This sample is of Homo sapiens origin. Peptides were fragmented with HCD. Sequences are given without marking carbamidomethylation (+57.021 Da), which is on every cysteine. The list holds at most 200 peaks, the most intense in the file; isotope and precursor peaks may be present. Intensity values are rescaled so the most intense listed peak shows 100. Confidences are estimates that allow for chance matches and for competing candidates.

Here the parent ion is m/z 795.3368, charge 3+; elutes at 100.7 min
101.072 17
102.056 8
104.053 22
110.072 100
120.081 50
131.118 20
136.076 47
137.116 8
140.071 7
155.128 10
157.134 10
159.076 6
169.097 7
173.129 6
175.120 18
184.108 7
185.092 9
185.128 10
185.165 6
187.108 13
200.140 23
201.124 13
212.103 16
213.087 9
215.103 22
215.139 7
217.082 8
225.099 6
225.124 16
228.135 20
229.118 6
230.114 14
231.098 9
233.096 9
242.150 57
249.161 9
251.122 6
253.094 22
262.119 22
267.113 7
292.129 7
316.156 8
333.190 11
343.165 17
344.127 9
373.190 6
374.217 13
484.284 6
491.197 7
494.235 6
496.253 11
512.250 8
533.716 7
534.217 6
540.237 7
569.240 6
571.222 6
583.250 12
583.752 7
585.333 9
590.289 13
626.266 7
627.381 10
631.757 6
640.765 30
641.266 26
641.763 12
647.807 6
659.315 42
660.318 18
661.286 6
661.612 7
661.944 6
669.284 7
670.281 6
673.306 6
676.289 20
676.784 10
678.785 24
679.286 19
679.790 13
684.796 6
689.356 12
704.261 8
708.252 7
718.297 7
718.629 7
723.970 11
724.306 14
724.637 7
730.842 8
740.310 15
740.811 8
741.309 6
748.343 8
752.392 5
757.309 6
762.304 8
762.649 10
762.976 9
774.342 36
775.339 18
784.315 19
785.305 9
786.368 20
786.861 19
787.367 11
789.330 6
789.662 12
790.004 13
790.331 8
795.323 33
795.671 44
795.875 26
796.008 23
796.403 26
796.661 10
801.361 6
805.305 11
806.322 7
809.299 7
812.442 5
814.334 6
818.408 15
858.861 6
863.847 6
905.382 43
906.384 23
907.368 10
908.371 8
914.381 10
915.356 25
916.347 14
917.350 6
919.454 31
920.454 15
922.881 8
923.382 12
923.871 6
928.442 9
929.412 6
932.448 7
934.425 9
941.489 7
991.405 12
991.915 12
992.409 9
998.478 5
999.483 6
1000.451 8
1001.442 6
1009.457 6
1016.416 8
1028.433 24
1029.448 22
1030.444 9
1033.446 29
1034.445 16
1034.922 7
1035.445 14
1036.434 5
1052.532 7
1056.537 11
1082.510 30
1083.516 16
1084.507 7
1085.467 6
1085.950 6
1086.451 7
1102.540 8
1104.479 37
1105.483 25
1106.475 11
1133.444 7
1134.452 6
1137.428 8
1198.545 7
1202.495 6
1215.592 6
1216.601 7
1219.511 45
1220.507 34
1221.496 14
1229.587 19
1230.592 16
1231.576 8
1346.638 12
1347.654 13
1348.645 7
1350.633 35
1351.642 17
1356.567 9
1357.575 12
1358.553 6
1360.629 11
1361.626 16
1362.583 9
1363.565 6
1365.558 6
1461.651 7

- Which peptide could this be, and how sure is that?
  {"VDTSHEDMIHDAQMDYYGTR": "99%"}

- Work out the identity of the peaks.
  175.12: y1+ +R, 333.19: y3+ +GT, 496.25: y4+ +Y, 659.32: y5+ +Y, 774.34: y6+ +D, 905.38: y7+ +M, 1033.45: y8+ +Q, 1104.48: y9+ +A, 1219.51: y10+ +D, 1356.57: y11+ +H, 678.79: y11++, 922.88: y15++, 991.41: y16++ +H, 1034.92: y17++ +S, 1085.47: y18++ +T, 723.97: y18+++, 215.10: b2+ +VD, 316.16: b3+ +T, 540.24: b5+ +SH, 669.28: b6+ +E, 784.32: b7+ +D, 915.36: b8+ +M, 1028.43: b9+ +I, 583.25: b10++ +H, 640.77: b11++ +D, 676.29: b12++ +A, 740.31: b13++ +Q, 757.31: y6-NH3+, 1016.42: y8-NH3+, 1202.50: y10-NH3+, 914.38: y15-NH3++, 631.76: b11-H2O++, 187.11: a2+, 512.25: a5+, 789.33: p-H2O+++, 789.66: p-NH3+++, 159.08: internal-GT, 217.08: internal-DT, 225.10: internal-SH, 253.09: internal-HD, 101.07: Q immonium, 102.06: E immonium, 104.05: M immonium, 110.07: H immonium, 136.08: Y immonium, 583.75: b10++ isotope, 641.27: b11++ isotope, 641.76: b11++ 2nd isotope, 660.32: y5+ isotope, 670.28: b6+ isotope, 679.29: y11++ isotope, 679.79: y11++ 2nd isotope, 724.31: y18+++ isotope, 724.64: y18+++ 2nd isotope, 740.81: b13++ isotope, 741.31: b13++ 2nd isotope, 775.34: y6+ isotope, 790.00: p-NH3+++ isotope, 790.33: p-NH3+++ 2nd isotope, 906.38: y7+ isotope, 923.38: y15++ isotope, 991.92: y16++ isotope, 992.41: y16++ 2nd isotope, 1034.45: y8+ isotope, 1035.45: y8+ 2nd isotope, 1105.48: y9+ isotope, 1220.51: y10+ isotope, 1357.58: y11+ isotope